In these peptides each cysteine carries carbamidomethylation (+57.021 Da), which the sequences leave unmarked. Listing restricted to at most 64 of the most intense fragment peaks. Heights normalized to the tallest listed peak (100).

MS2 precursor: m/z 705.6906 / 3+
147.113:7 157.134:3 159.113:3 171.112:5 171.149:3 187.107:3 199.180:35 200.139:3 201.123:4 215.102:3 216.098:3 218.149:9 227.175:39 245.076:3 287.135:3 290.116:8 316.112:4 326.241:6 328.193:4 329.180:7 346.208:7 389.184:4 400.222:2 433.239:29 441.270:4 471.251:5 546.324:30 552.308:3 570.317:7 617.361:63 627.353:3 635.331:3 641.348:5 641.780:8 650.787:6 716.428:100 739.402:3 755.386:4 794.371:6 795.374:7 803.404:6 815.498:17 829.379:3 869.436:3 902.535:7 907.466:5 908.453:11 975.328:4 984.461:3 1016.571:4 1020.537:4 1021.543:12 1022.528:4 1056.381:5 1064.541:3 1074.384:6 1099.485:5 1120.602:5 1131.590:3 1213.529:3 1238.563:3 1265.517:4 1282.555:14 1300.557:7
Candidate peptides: {"LLVDEANNDDNSVVALSQAK": "99%"}
Modifications: none; Elemental formula: C88H147N25O35; Intensity explained: 77%; Bond coverage: 18 of 19; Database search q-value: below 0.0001; Protein's organism: Nasonia vitripennis; Precursor neutral mass: 2114.050 Da; Stretches of unproven order: none
Annotated peaks: 147.11 y1 | 218.15 y2 | 346.21 y3 | 433.24 y4 | 546.32 y5 | 617.36 y6 | 716.43 y7 | 815.50 y8 | 902.54 y9 | 1016.57 y10 | 1131.59 y11 | 227.18 b2 | 326.24 b3 | 441.27 b4 | 570.32 b5 | 641.35 b6 | 755.39 b7 | 869.44 b8 | 984.46 b9 | 1099.49 b10 | 1213.53 b11 | 1300.56 b12 | 200.14 y2-H2O | 201.12 y2-NH3 | 329.18 y3-NH3 | 829.38 y16-NH3^2 | 552.31 b5-H2O | 1282.56 b12-H2O | 199.18 a2 | 159.11 int. SV-CO | 171.11 int. VA | 187.11 int. SV | 215.10 int. VD | 216.10 int. SQ | 245.08 int. DE | 287.14 int. SQA | 316.11 int. DEA

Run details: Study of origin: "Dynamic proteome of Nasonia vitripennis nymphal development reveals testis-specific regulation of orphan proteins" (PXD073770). Species sampled: Nasonia vitripennis. Peptides were produced with trypsin as the protease. Spectra were acquired on Q Exactive HF.